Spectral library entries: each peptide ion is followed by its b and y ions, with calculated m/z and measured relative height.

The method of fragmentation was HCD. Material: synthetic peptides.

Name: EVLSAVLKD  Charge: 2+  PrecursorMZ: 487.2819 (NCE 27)
229.118;500 (b2+)
316.684;20 (y6++)
342.202;40 (b3+)
373.226;120 (y7++)
375.224;490 (y3+)
474.292;320 (y4+)
545.329;370 (y5+)
632.361;999 (y6+)
745.445;689 (y7+)
844.514;20 (y8+)

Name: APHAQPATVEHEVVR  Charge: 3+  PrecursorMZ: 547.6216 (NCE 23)
169.097;125 (b2+)
306.156;375 (b3+)
320.182;375 (y5++)
384.704;125 (y6++)
387.698;125 (b8++)
502.298;250 (y4+)
505.252;250 (b5+)
568.807;749 (y10++)
632.836;250 (y11++)
639.357;375 (y5+)
668.354;874 (y12++)
736.884;999 (y13++)
768.400;250 (y6+)
1002.500;125 (b10+)

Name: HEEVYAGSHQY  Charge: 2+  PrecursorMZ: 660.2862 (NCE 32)
182.081;50 (y1+)
267.109;999 (b2+)
310.140;170 (y2+)
365.164;10 (b6++)
396.151;380 (b3+)
447.199;330 (y3+)
495.220;380 (b4+)
505.720;360 (b9++)
534.231;80 (y4+)
569.749;549 (b10++)
591.252;220 (y5+)
658.283;200 (b5+)
662.289;250 (y6+)
729.320;180 (b6+)
786.342;140 (b7+)
825.353;330 (y7+)
873.374;569 (b8+)
924.421;170 (y8+)
1010.433;160 (b9+)
1053.464;350 (y9+)
1182.506;290 (y10+)

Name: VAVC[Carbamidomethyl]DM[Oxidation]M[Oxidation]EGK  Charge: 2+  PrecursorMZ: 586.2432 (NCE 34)
147.113;30 (y1+)
171.113;999 (b2+)
204.134;140 (y2+)
270.181;100 (b3+)
333.177;60 (y3+)
451.656;380 (y7++)
480.212;90 (y4+)
501.190;190 (y8++)
536.709;20 (y9++)
545.239;20 (b5+)
627.248;150 (y5+)
742.275;360 (y6+)
839.310;170 (b7+)
902.305;759 (y7+)
1001.374;290 (y8+)
1072.411;140 (y9+)

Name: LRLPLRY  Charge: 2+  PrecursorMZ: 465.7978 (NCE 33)
182.081;488 (y1+)
240.668;55 (b4++)
270.192;355 (b2+)
274.663;44 (y4++)
338.182;44 (y2+)
375.261;366 (b6++)
383.277;311 (b3+)
409.256;166 (y6++)
451.266;67 (y3+)
480.329;100 (b4+)
548.319;932 (y4+)
593.413;555 (b5+)
661.403;999 (y5+)

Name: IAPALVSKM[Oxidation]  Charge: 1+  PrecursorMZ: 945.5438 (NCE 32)
166.053;130 (y1+)
282.181;999 (b3+)
294.148;400 (y2+)
353.218;579 (b4+)
381.180;839 (y3+)
466.302;659 (b5+)
480.249;340 (y4+)
565.371;629 (b6+)
593.333;150 (y5+)
652.403;130 (b7+)
761.423;879 (y7+)
780.498;100 (b8+)
832.460;100 (y8+)

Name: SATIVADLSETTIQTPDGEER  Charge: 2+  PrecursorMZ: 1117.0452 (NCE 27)
175.119;45 (y1+)
260.124;91 (b3+)
304.162;45 (y2+)
373.208;227 (b4+)
472.277;91 (b5+)
490.226;250 (y4+)
658.341;159 (b7+)
702.305;999 (y6+)
771.425;227 (b8+)
803.353;568 (y7+)
931.412;590 (y8+)
1044.496;272 (y9+)
1145.543;272 (y10+)
1246.591;386 (y11+)
1375.634;318 (y12+)
1462.666;590 (y13+)
1690.777;272 (y15+)
1761.814;363 (y16+)

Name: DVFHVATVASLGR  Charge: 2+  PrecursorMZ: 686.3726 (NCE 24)
499.230;444 (b4+)
503.294;111 (y5+)
505.791;555 (y10++)
579.325;444 (y11++)
598.298;555 (b5+)
669.336;111 (b6+)
703.410;222 (y7+)
774.447;999 (y8+)
873.515;444 (y9+)
1010.574;111 (y10+)

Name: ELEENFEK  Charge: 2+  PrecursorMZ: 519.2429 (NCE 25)
147.113;290 (y1+)
243.134;190 (b2+)
276.155;220 (y2+)
372.177;20 (b3+)
398.180;130 (y6++)
423.224;250 (y3+)
454.722;70 (y7++)
537.267;569 (y4+)
666.309;799 (y5+)
795.352;999 (y6+)
908.436;40 (y7+)